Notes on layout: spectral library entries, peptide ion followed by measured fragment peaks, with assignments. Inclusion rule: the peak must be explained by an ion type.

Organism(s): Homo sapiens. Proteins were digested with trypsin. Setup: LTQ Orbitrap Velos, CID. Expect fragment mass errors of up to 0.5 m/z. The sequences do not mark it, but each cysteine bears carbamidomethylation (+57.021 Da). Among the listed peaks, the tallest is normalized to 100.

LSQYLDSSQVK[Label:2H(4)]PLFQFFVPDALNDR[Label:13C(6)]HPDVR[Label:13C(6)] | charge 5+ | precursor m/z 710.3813
280.22|46 [y2]
605.38|19 [b5]
660.48|15 [y11 2+]
758.39|100 [y13 2+]
805.97|29 [b14 2+]
832.07|57 [y14 2+]
843.22|39 [y21 3+]
905.71|22 [y15 2+]
1121.53|19 [b10]
Confidence: very high, 99%